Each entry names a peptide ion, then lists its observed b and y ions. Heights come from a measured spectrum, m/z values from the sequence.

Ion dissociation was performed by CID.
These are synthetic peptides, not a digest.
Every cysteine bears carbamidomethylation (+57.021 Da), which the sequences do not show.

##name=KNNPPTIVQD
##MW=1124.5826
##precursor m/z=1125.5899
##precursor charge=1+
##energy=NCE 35
# m/e	Relative intensity	Annotation
357.188	4	b(3)
361.172	3	y(3)
454.241	6	b(4)
474.256	5	y(4)
551.294	2	b(5)
575.304	5	y(5)
652.341	22	b(6)
672.356	37	y(6)
765.425	193	b(7)
769.409	1000	y(7)
864.494	249	b(8)
883.452	139	y(8)
992.552	219	b(9)
997.495	97	y(9)
END

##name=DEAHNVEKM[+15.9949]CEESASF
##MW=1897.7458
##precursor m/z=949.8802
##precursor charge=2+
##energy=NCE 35
# m/e	Relative intensity	Annotation
316.114	6	b(3)
324.155	4	y(3)
411.187	21	y(4)
453.173	126	b(4)
462.215	10	b(8)^2
535.732	14	b(9)^2
540.230	39	y(5)
567.216	198	b(5)
615.748	19	b(10)^2
617.242	10	y(10)^2
666.284	559	b(6)
669.273	33	y(6)
680.269	86	b(11)^2
723.797	22	y(12)^2
744.790	219	b(12)^2
788.306	378	b(13)^2
792.327	391	y(13)^2
795.327	766	b(7)
823.825	926	b(14)^2
827.845	316	y(14)^2
829.303	68	y(7)
867.341	1000	b(15)^2
892.367	235	y(15)^2
923.422	193	b(8)
976.339	39	y(8)
1070.457	47	b(9)
1104.434	226	y(9)
1230.488	59	b(10)
1233.476	226	y(10)
1332.545	106	y(11)
1359.530	147	b(11)
1446.588	134	y(12)
1488.573	115	b(12)
1575.605	15	b(13)
1583.646	10	y(13)
1646.642	8	b(14)
1654.684	1	y(14)
END

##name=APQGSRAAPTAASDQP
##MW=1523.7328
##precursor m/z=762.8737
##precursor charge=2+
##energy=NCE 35
# m/e	Relative intensity	Annotation
244.129	15	y(2)
297.156	2	b(3)
354.177	2	b(4)
359.156	5	y(3)
370.196	1	b(8)^2
418.722	1	b(9)^2
441.209	2	b(5)
446.188	12	y(4)
469.246	3	b(10)^2
504.765	13	b(11)^2
517.225	18	y(5)
540.283	29	b(12)^2
583.799	22	b(13)^2
586.289	1	y(12)^2
588.262	9	y(6)
597.310	24	b(6)
641.313	153	b(14)^2
668.347	47	b(7)
678.829	15	y(14)^2
689.310	3	y(7)
705.342	1000	b(15)^2
727.355	16	y(15)^2
739.385	289	b(8)
786.363	136	y(8)
836.437	7	b(9)
857.400	21	y(9)
928.437	6	y(10)
937.485	34	b(10)
1008.522	103	b(11)
1079.559	133	b(12)
1084.538	4	y(11)
1166.591	30	b(13)
1171.570	4	y(12)
1228.592	18	y(13)
1281.618	112	b(14)
1356.650	5	y(14)
1409.677	12	b(15)
END

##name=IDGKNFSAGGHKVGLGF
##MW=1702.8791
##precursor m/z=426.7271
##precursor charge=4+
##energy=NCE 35
# m/e	Relative intensity	Annotation
166.086	14	y(1)
223.108	6	y(2)
229.118	28	b(2)
253.150	1	y(7)^3
286.140	1	b(3)
338.177	4	b(6)^2
343.854	4	y(11)^3
362.177	8	b(11)^3
379.221	5	y(7)^2
381.693	5	b(7)^2
392.877	10	y(12)^3
393.213	10	y(4)
407.732	13	y(8)^2
414.235	4	b(4)
417.211	1	b(8)^2
430.891	1	y(13)^3
436.243	11	y(9)^2
445.722	1	b(9)^2
456.905	4	b(14)^3
471.761	35	y(10)^2
473.589	7	y(14)^3
492.597	486	y(15)^3
494.600	3	b(15)^3
513.607	10	b(16)^3
515.277	50	y(11)^2
528.278	3	b(5)
530.939	1000	y(16)^3
542.762	12	b(11)^2
588.812	12	y(12)^2
620.377	7	y(6)
645.833	26	y(13)^2
656.344	6	b(13)^2
675.346	2	b(6)
684.855	10	b(14)^2
709.881	1	y(14)^2
738.391	1	y(15)^2
741.397	1	b(15)^2
757.436	1	y(7)
762.378	1	b(7)
814.457	1	y(8)
833.415	1	b(8)
871.478	1	y(9)
942.516	1	y(10)
1029.548	1	y(11)
END

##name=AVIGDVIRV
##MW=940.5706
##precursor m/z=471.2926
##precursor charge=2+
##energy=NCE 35
# m/e	Relative intensity	Annotation
171.113	226	b(2)
274.187	86	y(2)
284.197	137	b(3)
301.187	6	y(5)^2
329.698	5	y(6)^2
341.218	70	b(4)
386.240	1000	y(7)^2
387.271	141	y(3)
412.753	372	b(8)^2
435.774	62	y(8)^2
456.245	61	b(5)
486.340	66	y(4)
555.314	86	b(6)
601.367	141	y(5)
658.388	596	y(6)
668.398	60	b(7)
771.472	749	y(7)
824.499	62	b(8)
870.541	1	y(8)
END

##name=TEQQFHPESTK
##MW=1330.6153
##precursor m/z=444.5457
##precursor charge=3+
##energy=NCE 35
# m/e	Relative intensity	Annotation
147.113	5	y(1)
168.100	39	y(3)^2
231.098	222	b(2)
248.160	2	y(2)
281.148	38	y(5)^2
335.193	14	y(3)
349.677	34	y(6)^2
359.156	14	b(3)
386.175	32	b(6)^2
423.211	95	y(7)^2
464.235	3	y(4)
487.215	109	b(4)
487.241	109	y(8)^2
499.222	3	b(8)^2
542.738	988	b(9)^2
551.270	1000	y(9)^2
561.288	84	y(5)
593.262	7	b(10)^2
615.791	163	y(10)^2
634.283	9	b(5)
698.347	9	y(6)
771.342	7	b(6)
845.415	11	y(7)
973.474	2	y(8)
997.437	1	b(8)
1084.469	1	b(9)
END

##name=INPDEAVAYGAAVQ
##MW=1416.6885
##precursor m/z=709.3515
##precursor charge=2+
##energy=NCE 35
# m/e	Relative intensity	Annotation
228.134	6	b(2)
246.145	27	y(2)
317.182	23	y(3)
325.187	1	b(3)
388.219	54	y(4)
440.214	9	b(4)
445.241	315	y(5)
569.257	170	b(5)
608.304	268	y(6)
640.294	144	b(6)
679.341	1000	y(7)
739.362	831	b(7)
778.409	145	y(8)
810.399	224	b(8)
849.446	251	y(9)
973.463	551	b(9)
978.489	16	y(10)
1030.484	25	b(10)
1093.516	1	y(11)
1101.521	50	b(11)
1172.558	47	b(12)
1190.569	13	y(12)
1271.627	210	b(13)
END

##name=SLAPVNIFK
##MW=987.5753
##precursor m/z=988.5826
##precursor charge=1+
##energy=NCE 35
# m/e	Relative intensity	Annotation
294.181	14	y(2)
369.213	4	b(4)
407.265	58	y(3)
468.282	22	b(5)
521.308	135	y(4)
582.325	55	b(6)
620.377	20	y(5)
695.409	255	b(7)
717.429	1000	y(6)
788.466	282	y(7)
842.477	94	b(8)
901.551	8	y(8)
END

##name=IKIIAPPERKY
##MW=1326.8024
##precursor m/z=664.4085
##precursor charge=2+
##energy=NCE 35
# m/e	Relative intensity	Annotation
242.186	60	b(2)
270.199	32	b(5)^2
310.176	10	y(2)
355.270	113	b(3)
367.252	3	b(7)^2
395.216	26	y(6)^2
430.735	18	y(7)^2
431.773	1	b(8)^2
466.277	58	y(3)
468.354	75	b(4)
487.277	15	y(8)^2
539.392	307	b(5)
543.819	118	y(9)^2
573.872	191	b(10)^2
595.320	5	y(4)
607.866	158	y(10)^2
636.444	15	b(6)
692.373	29	y(5)
733.497	2	b(7)
789.425	1000	y(6)
860.462	416	y(7)
862.540	54	b(8)
973.547	305	y(8)
1018.641	24	b(9)
1086.631	218	y(9)
1146.736	4	b(10)
1214.726	13	y(10)
END

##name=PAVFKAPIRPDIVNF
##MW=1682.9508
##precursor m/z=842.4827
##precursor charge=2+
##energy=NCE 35
# m/e	Relative intensity	Annotation
268.166	83	b(3)
280.129	17	y(2)
356.213	1	b(7)^2
379.198	8	y(3)
415.234	107	b(4)
487.277	7	y(8)^2
490.806	4	b(9)^2
492.282	11	y(4)
535.803	2	y(9)^2
539.332	12	b(10)^2
543.329	121	b(5)
571.322	4	y(10)^2
607.309	3	y(5)
614.366	243	b(6)
635.369	26	y(11)^2
653.388	64	b(12)^2
702.922	286	b(13)^2
704.361	117	y(6)
708.904	72	y(12)^2
711.419	16	b(7)
758.438	82	y(13)^2
759.943	359	b(14)^2
793.956	38	y(14)^2
824.503	42	b(8)
860.462	73	y(7)
973.547	15	y(8)
980.604	130	b(9)
1070.599	1000	y(9)
1077.657	5	b(10)
1141.636	669	y(10)
1192.684	72	b(11)
1269.731	170	y(11)
1305.768	34	b(12)
1404.836	62	b(13)
1416.800	86	y(12)
1515.868	5	y(13)
1518.879	1	b(14)
1586.905	1	y(14)
END

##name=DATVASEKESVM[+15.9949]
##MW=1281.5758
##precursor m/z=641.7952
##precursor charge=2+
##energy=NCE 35
# m/e	Relative intensity	Annotation
187.071	6	b(2)
265.122	126	y(2)
288.119	102	b(3)
352.154	63	y(3)
387.187	143	b(4)
413.187	21	y(7)^2
458.225	271	b(5)
466.222	1	b(9)^2
481.196	58	y(4)
498.239	50	y(9)^2
545.257	107	b(6)
548.763	212	y(10)^2
559.272	73	b(11)^2
584.282	30	y(11)^2
609.291	404	y(5)
674.299	92	b(7)
738.334	250	y(6)
802.394	64	b(8)
825.366	746	y(7)
896.403	1000	y(8)
931.437	167	b(9)
995.471	162	y(9)
1018.469	300	b(10)
1096.519	15	y(10)
1117.537	953	b(11)
END

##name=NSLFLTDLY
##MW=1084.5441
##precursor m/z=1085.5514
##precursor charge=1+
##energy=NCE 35
# m/e	Relative intensity	Annotation
315.166	16	b(3)
410.192	7	y(3)
462.235	70	b(4)
511.240	12	y(4)
575.319	112	b(5)
624.324	88	y(5)
676.366	110	b(6)
771.392	128	y(6)
791.393	363	b(7)
884.476	35	y(7)
904.477	1000	b(8)
971.508	11	y(8)
END

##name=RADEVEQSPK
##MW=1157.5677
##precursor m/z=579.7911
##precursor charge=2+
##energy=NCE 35
# m/e	Relative intensity	Annotation
244.166	157	y(2)
331.198	89	y(3)
343.172	121	b(3)
350.667	14	b(6)^2
414.696	51	b(7)^2
458.212	167	b(8)^2
459.256	160	y(4)
466.222	14	y(8)^2
472.215	214	b(4)
501.741	186	y(9)^2
506.738	130	b(9)^2
571.283	1000	b(5)
588.299	28	y(5)
687.367	211	y(6)
700.326	375	b(6)
816.410	54	y(7)
828.385	143	b(7)
915.417	325	b(8)
931.437	25	y(8)
1002.474	49	y(9)
1012.469	32	b(9)
END

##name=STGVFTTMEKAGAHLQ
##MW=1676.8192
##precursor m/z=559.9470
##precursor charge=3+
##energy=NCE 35
# m/e	Relative intensity	Annotation
189.087	39	b(2)
199.113	1	y(3)^2
246.108	8	b(3)
260.160	6	y(2)
263.143	7	y(5)^2
345.177	50	b(4)
362.709	11	y(7)^2
397.219	38	y(3)
427.230	8	y(8)^2
468.257	11	y(4)
492.245	34	b(5)
492.750	34	y(9)^2
525.278	53	y(5)
543.274	45	y(10)^2
577.282	10	b(11)^2
593.798	68	y(11)^2
596.315	22	y(6)
605.792	198	b(12)^2
641.311	774	b(13)^2
667.332	568	y(12)^2
716.866	88	y(13)^2
724.410	5	y(7)
745.377	1000	y(14)^2
766.382	192	b(15)^2
795.901	28	y(15)^2
825.381	4	b(8)
853.453	1	y(8)
954.424	3	b(9)
984.493	3	y(9)
1082.519	1	b(10)
1153.556	4	b(11)
1186.589	1	y(11)
1210.577	2	b(12)
1281.614	2	b(13)
END